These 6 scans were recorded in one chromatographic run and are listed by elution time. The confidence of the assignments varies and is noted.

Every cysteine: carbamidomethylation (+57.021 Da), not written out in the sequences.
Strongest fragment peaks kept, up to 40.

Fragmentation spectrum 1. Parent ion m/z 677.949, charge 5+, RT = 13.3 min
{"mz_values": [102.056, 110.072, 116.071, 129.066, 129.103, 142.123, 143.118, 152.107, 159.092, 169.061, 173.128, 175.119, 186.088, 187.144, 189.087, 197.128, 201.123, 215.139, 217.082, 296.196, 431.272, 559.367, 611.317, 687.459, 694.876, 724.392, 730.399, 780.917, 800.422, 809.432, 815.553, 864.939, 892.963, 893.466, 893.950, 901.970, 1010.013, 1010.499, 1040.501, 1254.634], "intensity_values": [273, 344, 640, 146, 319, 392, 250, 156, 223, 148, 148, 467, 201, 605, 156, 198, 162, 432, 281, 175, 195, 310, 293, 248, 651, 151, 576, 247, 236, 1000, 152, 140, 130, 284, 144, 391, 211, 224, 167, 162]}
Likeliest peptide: LTVENSPKQEAGISEGQGTAGEEEEKKKQKR [fairly confident]
Ions assigned: {"175.119": "y1+", "431.272": "y3+", "559.367": "y4+", "687.459": "y5+", "815.553": "y6+", "694.876": "y11++", "730.399": "y12++", "780.917": "y13++", "809.432": "y14++", "901.970": "y16++", "1010.013": "y18++", "215.139": "b2+", "1254.634": "b12+", "800.422": "y14-H2O++", "864.939": "y15-NH3++", "892.963": "y16-H2O++", "893.466": "y16-NH3++", "197.128": "b2-H2O+", "296.196": "b3-H2O+", "187.144": "a2+", "129.066": "internal-AG", "173.128": "internal-TV-CO", "186.088": "internal-GQ", "189.087": "internal-SE-CO", "201.123": "internal-TV", "217.082": "internal-SE", "611.317": "internal-PKQEAG", "102.056": "E immonium"}

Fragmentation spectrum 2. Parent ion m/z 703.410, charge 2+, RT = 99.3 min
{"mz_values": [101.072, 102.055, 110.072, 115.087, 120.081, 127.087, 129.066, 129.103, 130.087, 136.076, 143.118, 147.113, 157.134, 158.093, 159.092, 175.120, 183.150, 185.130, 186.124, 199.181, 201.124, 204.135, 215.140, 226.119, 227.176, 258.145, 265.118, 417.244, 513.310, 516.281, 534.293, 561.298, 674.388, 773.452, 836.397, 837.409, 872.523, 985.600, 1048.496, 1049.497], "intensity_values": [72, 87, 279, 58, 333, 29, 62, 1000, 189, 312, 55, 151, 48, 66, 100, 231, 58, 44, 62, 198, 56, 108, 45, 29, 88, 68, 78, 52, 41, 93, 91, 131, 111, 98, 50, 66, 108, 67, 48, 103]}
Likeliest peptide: EYKLVVLGSGGVGK [fairly confident]
Ions assigned: {"147.113": "y1+", "204.135": "y2+", "417.244": "y5+", "561.298": "y7+", "674.388": "y8+", "773.452": "y9+", "872.523": "y10+", "985.600": "y11+", "534.293": "b4+", "129.103": "y1-H2O+", "130.087": "y1-NH3+", "186.124": "y2-H2O+", "516.281": "b4-H2O+", "102.055": "a1+", "265.118": "a2+", "258.145": "internal-LGS", "136.076": "Y immonium"}

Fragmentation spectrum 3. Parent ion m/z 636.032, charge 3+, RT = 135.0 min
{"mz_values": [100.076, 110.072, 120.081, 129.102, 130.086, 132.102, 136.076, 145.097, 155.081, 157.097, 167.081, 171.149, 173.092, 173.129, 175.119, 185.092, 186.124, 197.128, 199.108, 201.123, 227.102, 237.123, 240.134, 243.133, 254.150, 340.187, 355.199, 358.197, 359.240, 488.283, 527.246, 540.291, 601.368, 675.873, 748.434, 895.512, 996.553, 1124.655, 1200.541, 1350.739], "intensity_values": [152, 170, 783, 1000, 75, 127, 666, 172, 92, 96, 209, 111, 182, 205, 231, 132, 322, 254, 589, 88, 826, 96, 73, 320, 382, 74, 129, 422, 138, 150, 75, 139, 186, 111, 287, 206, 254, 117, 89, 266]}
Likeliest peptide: ATVVGKPEKTFFLEALR [confident]
Ions assigned: {"175.119": "y1+", "359.240": "y3+", "488.283": "y4+", "601.368": "y5+", "748.434": "y6+", "895.512": "y7+", "996.553": "y8+", "1124.655": "y9+", "1350.739": "y11+", "675.873": "y11++", "173.092": "b2+", "155.081": "b2-H2O+", "254.150": "b3-H2O+", "145.097": "a2+", "355.199": "internal-KPE", "120.081": "F immonium"}

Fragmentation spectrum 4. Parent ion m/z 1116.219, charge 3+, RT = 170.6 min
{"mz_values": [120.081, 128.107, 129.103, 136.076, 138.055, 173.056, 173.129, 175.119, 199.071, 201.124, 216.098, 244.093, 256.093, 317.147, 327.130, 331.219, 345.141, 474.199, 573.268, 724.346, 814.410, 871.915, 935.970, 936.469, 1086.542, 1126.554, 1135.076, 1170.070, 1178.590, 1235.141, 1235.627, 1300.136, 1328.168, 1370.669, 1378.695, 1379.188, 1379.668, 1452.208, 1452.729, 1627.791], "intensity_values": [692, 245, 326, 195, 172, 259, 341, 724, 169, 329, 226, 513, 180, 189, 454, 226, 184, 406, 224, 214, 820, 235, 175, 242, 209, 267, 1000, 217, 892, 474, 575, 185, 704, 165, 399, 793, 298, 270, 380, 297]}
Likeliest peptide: VTN[+0.9840]GAFTGEISPGMIKDCGATWVVLGHSERR [tentative] / VTNGAFTGEISPGMIKDCGATWVVLGHSERR isolated at M+1 [tentative]
Ions assigned under the best match: {"175.119": "y1+", "331.219": "y2+", "1627.791": "y14+", "814.410": "y14++", "871.915": "y15++", "935.970": "y16++", "1086.542": "y19++", "1135.076": "y20++", "1178.590": "y21++", "1235.141": "y22++", "1328.168": "y24++", "1378.695": "y25++", "1452.208": "y26++", "201.124": "b2+", "724.346": "y6-NH3+", "1126.554": "y20-NH3++", "1170.070": "y21-NH3++", "573.268": "b6-H2O+", "173.129": "a2+", "173.056": "internal-N[+0.9840]G", "244.093": "internal-N[+0.9840]GA", "345.141": "internal-TN[+0.9840]GA", "120.081": "F immonium", "936.469": "y16++ 13C", "1379.188": "y25++ 13C"}

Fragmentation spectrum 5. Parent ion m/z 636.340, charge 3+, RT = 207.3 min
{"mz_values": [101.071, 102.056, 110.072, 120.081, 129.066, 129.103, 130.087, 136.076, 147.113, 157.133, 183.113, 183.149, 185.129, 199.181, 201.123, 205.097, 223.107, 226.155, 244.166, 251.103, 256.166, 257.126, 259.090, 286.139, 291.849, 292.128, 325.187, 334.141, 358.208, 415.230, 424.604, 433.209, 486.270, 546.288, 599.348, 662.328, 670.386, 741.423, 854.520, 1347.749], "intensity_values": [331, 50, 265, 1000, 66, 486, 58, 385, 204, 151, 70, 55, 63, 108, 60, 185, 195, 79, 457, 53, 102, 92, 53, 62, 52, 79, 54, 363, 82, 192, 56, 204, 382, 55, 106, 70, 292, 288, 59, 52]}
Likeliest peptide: FGEVISYQQLAALAGNPK isolated at M+1 [fairly confident]
Ions assigned: {"147.113": "y1+", "244.166": "y2+", "358.208": "y3+", "415.230": "y4+", "486.270": "y5+", "599.348": "y6+", "670.386": "y7+", "741.423": "y8+", "854.520": "y9+", "205.097": "b2+", "334.141": "b3+", "433.209": "b4+", "546.288": "b5+", "129.103": "y1-H2O+", "130.087": "y1-NH3+", "226.155": "y2-H2O+", "129.066": "internal-AG", "157.133": "internal-LA-CO", "183.113": "internal-IS-H2O", "185.129": "internal-LA", "201.123": "internal-IS", "223.107": "internal-SY-CO", "251.103": "internal-SY", "256.166": "internal-LAA", "257.126": "internal-QQ", "286.139": "internal-GEV", "292.128": "internal-YQ", "101.071": "Q immonium", "102.056": "E immonium", "120.081": "F immonium", "136.076": "Y immonium"}

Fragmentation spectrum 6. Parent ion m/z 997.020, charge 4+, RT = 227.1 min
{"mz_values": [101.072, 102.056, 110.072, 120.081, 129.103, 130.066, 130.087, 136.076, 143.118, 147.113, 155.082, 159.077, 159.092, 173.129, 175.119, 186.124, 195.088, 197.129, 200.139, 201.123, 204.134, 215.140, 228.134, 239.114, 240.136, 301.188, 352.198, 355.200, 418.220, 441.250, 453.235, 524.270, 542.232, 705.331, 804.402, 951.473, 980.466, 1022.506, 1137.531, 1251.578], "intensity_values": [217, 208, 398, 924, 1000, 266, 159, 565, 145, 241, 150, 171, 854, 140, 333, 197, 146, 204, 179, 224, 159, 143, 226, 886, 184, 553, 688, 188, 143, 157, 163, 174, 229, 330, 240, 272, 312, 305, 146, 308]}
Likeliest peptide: THLPGFVEQAEALKAKGVQVVACLSVNDAFVTGEWGR isolated at M+1 [fairly confident]
Ions assigned: {"175.119": "y1+", "418.220": "y3+", "705.331": "y6+", "804.402": "y7+", "951.473": "y8+", "1022.506": "y9+", "1137.531": "y10+", "1251.578": "y11+", "239.114": "b2+", "352.198": "b3+", "155.082": "internal-PG", "159.077": "internal-TG", "173.129": "internal-LS-CO", "186.124": "internal-KG", "200.139": "internal-KA", "201.123": "internal-LS", "228.134": "internal-VQ", "101.072": "Q immonium", "102.056": "E immonium", "110.072": "H immonium", "120.081": "F immonium", "159.092": "W immonium"}

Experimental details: The sample analysed here came from Homo sapiens. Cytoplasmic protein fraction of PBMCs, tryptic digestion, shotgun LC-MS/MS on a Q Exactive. Recorded for this sample: material: peripheral blood mononuclear cells; treatment: inflammatory stimulation; extract: cytoplasmic protein fraction; method: Q Exactive, shotgun LC-MS/MS. Enzyme used for proteolysis: trypsin. Fragmentation type: HCD.